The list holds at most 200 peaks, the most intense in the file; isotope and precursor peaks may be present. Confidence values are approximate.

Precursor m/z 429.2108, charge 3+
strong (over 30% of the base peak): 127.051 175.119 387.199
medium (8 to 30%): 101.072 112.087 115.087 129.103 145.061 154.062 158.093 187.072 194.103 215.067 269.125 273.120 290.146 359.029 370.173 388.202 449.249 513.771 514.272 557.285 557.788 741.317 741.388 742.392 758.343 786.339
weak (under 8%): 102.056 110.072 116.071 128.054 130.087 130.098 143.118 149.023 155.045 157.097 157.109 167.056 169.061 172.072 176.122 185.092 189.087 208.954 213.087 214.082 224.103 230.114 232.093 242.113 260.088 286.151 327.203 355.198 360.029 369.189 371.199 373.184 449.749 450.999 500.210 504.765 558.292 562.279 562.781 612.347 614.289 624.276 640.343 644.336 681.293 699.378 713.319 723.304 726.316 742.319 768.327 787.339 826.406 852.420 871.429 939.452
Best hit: [Carbamidomethyl]-DSERPSGIPDR
Chance of being right: 85%
Could also be: D[Carbamidomethyl]SERPSGIPDR (prob. 5%)
Same sequence; the site is what is uncertain.
Modifications: carbamidomethylation on the N-terminus
Elemental formula: C51H84N18O21
Theoretical neutral mass: 1284.6058 Da
Mass error: +3.7 ppm
Explained intensity: 62%
Bonds covered: 9 of 10
Protein match: Immmunoglobulin lambda light chain variable region (IGL, A0A0A1E417)
Species: Equus caballus
Measured neutral mass: 1284.611 Da
Residues whose order the peaks leave open: S6-G7
Interpreted peaks under the best match: 102.056 is imm(E); 112.087 is imm(R-NH3); 145.061 is a1; 157.097 is internal PS-CO; 157.109 is y1-H2O; 158.093 is y1-NH3; 175.119 is y1; 176.122 is y1 isotope; 185.092 is internal PS; 194.103 is y3++; 213.087 is internal PD; 224.103 is internal PSG-H2O; 232.093 is a2; 242.113 is internal PSG; 260.088 is b2; 273.120 is b4++; 286.151 is internal ER; 290.146 is y2; 355.198 is internal PSGI; 369.189 is y3-H2O; 370.173 is y3-NH3; 371.199 is y7++; 373.184 is internal SER; 387.199 is y3; 388.202 is y3 isotope; 449.249 is y8++; 449.749 is y8++ isotope; 504.765 is y9-H2O++; 513.771 is y9++; 514.272 is y9++ isotope; 557.285 is y10++; 557.788 is y10++ isotope; 558.292 is y10++ 2nd isotope; 624.276 is b5-H2O; 644.336 is y6; 741.388 is y7; 742.392 is y7 isotope; 758.343 is a7; 768.327 is b7-H2O; 786.339 is b7; 787.339 is b7 isotope

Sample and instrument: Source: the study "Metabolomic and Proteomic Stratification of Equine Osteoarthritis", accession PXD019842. Sample species: Equus caballus. Sample conditions: material: synovial fluid; extract: native (no depletion). Protease for the digest: trypsin. Recorded on Q Exactive.